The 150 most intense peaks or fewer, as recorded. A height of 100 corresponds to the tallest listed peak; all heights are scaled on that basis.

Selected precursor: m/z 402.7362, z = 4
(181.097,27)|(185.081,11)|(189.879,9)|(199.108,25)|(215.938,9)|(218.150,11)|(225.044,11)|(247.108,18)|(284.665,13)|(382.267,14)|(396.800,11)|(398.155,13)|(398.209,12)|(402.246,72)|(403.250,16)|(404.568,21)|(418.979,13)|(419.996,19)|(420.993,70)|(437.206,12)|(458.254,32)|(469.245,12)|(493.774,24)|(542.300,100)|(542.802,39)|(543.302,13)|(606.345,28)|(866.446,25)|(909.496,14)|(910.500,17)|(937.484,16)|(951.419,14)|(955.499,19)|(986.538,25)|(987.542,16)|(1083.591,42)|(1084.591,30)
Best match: VPTVKPAGSARPTGAAK (very likely)
Cleavages seen: 5 of 16
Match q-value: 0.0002
Source protein: DNA 3'-5' helicase (uvrD, Q8KFI3)
Species: Chlorobaculum tepidum
What each peak is: 218.15 y(2), 458.25 y(10)²⁺, 986.54 y(11), 493.77 y(11)²⁺, 1083.59 y(12), 542.30 y(12)²⁺, 606.35 y(13)²⁺, 404.57 y(13)³⁺, 181.10 PT-H2O internal, 199.11 PT internal, 542.80 y(12)²⁺+i, 543.30 y(12)²⁺+2i, 987.54 y(11)+i, 1084.59 y(12)+i

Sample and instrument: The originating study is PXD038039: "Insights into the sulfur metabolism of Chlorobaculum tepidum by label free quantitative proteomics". Sample source (organism): Chlorobaculum tepidum TLS. Conditions of this sample: material: extracellular sulfur globules; time: 40 hours post incubation. The proteins had been digested by trypsin. The experiment used HCD for fragmentation.